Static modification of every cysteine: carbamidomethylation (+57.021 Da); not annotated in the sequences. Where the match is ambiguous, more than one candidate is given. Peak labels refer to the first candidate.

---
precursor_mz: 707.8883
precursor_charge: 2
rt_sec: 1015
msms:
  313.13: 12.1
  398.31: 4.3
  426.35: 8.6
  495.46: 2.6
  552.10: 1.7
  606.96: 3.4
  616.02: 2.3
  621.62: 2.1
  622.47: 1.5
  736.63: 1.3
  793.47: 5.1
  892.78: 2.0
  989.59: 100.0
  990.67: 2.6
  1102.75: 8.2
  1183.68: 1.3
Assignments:
  313.13 b3
  398.31 a4
  426.35 b4
  606.96 y11-H2O++
  616.02 y11++
  621.62 y5
  793.47 y7
  989.59 y9
  990.67 y9 isotope
  1102.75 y10
  1183.68 b11
Proposed peptide: IAQIPVGDEFLGR, probability 0.99
Precursor mass error: +0.3 ppm
Matched intensity: 94%
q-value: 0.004
Protein match: ATP synthase subunit alpha, chloroplastic (atpA, A0T0F1)
Protein positions: 95-107
Taxon: Phaeodactylum tricornutum
Order not fixed by the main ion series: I1-A2, P5-V6, G7-D8, E9-L11, G12-R13

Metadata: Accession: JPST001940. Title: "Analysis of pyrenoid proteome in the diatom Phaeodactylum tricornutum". The sample comes from Phaeodactylum tricornutum. The protein sample was treated with trypsin for digestion. Mass spectrometer: LTQ Orbitrap. Fragment tolerance: 0.5 m/z.